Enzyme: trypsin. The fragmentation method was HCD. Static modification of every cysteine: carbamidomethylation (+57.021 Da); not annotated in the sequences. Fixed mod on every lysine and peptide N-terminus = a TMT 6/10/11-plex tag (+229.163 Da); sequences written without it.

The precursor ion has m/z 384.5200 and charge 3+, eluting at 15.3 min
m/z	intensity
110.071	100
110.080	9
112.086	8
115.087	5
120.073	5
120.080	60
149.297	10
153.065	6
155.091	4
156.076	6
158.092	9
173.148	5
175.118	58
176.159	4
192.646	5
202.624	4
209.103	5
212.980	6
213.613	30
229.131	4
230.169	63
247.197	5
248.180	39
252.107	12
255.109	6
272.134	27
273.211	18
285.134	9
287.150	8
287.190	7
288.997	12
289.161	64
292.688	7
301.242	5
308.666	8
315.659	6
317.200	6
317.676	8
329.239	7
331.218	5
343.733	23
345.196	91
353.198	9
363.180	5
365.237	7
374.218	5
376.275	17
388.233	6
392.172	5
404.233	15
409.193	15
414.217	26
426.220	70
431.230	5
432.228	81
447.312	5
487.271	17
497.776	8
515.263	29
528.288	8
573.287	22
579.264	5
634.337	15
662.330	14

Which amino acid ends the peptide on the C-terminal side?
R, that is, arginine.

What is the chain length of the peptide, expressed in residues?
It has 7 residues.

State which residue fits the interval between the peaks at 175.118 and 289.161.
A difference of 114.043 is observed; it matches asparagine (N), residue mass 114.043.

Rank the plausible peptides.
N[Deamidated]SM[Oxidation]FHNR - 99%

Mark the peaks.
| m/z | ion |
|---|---|
| 175.118 | y1 |
| 289.161 | y2 |
| 426.220 | y3 |
| 213.613 | y3²⁺ |
| 573.287 | y4 |
| 287.150 | y4²⁺ |
| 345.196 | b1 |
| 432.228 | b2 |
| 579.264 | b3 |
| 158.092 | y1-NH3 |
| 272.134 | y2-NH3 |
| 409.193 | y3-NH3 |
| 414.217 | b2-H2O |
| 515.263 | b3-CH4SO |
| 662.330 | b4-CH4SO |
| 317.200 | a1 |
| 404.233 | a2 |
| 252.107 | int. HN |
| 285.134 | int. FH |
| 110.071 | H immonium |
| 112.086 | R-NH3 immonium |
| 120.080 | F immonium |
| 230.169 | tag ion |